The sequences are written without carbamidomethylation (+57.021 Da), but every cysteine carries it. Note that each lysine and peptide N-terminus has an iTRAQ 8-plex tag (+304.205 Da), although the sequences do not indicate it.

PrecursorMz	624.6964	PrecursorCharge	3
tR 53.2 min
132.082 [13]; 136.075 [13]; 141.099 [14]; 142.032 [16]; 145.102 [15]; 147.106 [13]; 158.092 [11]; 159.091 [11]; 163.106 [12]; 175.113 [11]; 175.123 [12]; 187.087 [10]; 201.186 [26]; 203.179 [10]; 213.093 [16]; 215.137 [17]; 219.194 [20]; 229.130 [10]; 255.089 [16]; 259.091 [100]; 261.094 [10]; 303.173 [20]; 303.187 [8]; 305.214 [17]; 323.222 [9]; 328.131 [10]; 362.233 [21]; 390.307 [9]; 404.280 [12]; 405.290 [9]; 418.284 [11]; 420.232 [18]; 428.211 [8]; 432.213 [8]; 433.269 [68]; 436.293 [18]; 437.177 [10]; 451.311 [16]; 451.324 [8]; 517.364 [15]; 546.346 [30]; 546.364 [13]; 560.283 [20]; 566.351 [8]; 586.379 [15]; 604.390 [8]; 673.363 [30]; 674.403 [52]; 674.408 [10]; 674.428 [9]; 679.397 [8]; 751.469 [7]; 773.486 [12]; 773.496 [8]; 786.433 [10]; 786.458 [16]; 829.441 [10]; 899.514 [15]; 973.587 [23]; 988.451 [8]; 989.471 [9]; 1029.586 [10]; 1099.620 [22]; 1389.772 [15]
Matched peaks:
mz,ion
303.173,y3 +GAR
432.213,y4 +E
560.283,y5 +Q
673.363,y6 +L
786.458,y7 +L
899.514,y8 +L
1099.620,y10 +AE
362.233,b1 +G
433.269,b2 +A
546.364,b3 +I
674.408,b4 +Q
773.486,b5 +V
158.092,y1-NH3
229.130,y2-NH3
428.211,internal-QVAE
305.214,tag ion
Candidate peptides:
  GAIQVAELLLQEGAR, near certain, 99%
Mods: only the fixed ones | Calculated mass: 1871.0783 Da | Precursor error: -5.8 ppm | Share of listed intensity explained: 29% | Bond coverage: 11 of 14 | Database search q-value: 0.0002 | Protein: S-acyltransferase (Ahy_B01g055287, A0A445AVU9)

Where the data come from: The sample material stems from Arachis hypogaea. The sample: run type: fraction series; material: shell; extract: high-pH reversed-phase peptide fraction; itraq channels: mixed treatment conditions. The protease used was trypsin. The experiment used TripleTOF 5600 as its mass spectrometer.